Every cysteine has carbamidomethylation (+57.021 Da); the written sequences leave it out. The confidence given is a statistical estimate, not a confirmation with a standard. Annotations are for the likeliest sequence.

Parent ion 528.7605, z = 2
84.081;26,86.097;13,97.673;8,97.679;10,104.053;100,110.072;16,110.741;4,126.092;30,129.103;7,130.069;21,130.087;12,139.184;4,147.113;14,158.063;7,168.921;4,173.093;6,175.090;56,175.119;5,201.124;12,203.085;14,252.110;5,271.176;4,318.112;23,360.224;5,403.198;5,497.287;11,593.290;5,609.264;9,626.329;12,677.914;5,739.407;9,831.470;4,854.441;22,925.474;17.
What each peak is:
- y1 +K, 147.11
- y3 +NV, 360.22
- y4 +H, 497.29
- y5 +E, 626.33
- y6 +I, 739.41
- y7 +D, 854.44
- y8 +A, 925.47
- b2 +MA, 203.09
- b3 +D, 318.11
- y1-H2O, 129.10
- y1-NH3, 130.09
- a2, 175.09
- HN internal, 252.11
- imm(K-NH3), 84.08
- imm(L/I), 86.10
- imm(M), 104.05
- imm(H), 110.07
Match: MADIEHNVK
Est. probability: 0.99
Modifications: none
Elemental formula: C44H73N13O15S
Calculated monoisotopic mass: 1055.5070 Da
Error: -0.5 ppm
Intensity explained: 72%
Cleavages seen: 7 of 8
Source protein: Trichohyalin (LtaPh_2210000, A0A640KG94)
Protein's organism: Leishmania tarentolae
Precursor neutral mass: 1055.506 Da

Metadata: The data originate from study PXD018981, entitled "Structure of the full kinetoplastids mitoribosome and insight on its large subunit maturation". Species listed for the study: Leishmania tarentolae and Trypanosoma cruzi cruzi. The protease here was trypsin. Mass spectrometer Q Exactive, fragmentation HCD.